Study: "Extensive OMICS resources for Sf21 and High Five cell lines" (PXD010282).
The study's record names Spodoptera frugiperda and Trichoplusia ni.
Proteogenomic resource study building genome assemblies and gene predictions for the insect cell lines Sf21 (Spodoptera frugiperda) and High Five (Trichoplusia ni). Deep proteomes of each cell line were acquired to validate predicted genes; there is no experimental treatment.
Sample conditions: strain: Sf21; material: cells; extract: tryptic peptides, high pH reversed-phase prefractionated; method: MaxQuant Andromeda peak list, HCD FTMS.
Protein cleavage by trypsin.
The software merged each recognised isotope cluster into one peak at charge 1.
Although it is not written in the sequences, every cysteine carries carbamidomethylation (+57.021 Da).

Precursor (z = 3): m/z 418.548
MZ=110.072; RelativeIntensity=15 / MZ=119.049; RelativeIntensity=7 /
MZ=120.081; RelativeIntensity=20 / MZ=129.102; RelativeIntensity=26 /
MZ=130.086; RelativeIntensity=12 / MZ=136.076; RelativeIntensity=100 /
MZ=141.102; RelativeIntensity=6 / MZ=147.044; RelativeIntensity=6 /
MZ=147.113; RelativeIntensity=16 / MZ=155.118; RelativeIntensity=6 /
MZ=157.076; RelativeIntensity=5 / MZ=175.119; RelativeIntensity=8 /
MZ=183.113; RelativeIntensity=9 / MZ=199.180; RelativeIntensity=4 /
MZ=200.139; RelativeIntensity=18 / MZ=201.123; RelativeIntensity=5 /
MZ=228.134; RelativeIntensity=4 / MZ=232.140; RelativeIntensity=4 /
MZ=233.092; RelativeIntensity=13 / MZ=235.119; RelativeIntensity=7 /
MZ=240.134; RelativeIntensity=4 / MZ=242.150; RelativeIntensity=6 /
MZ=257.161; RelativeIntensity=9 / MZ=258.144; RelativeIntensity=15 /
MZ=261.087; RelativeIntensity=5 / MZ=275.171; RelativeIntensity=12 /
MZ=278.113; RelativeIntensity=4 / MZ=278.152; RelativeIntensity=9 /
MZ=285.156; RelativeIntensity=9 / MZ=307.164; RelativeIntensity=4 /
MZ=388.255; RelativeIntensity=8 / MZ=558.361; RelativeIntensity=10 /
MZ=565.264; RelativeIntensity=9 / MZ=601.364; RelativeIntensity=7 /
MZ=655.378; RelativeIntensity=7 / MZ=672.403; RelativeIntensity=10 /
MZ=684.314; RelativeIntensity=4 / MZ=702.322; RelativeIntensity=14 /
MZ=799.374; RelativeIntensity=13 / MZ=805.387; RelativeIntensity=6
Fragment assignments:
129.102: y1-18
200.139: a2
147.113: y1
110.072: imm. H
702.322: y6
799.374: y7
130.086: y1-17
565.264: y5
278.152: y2
228.134: b2
684.314: y6-18
Suggested sequence: NLINPHTGEMK
Match confidence: 99%
Formula: C53H88N16O17S | Bond coverage: 6 of 10 | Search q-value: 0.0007 | Neutral mass: 1252.622 Da | Stretches of unproven order: N1-L2, I3-N4, T7-E9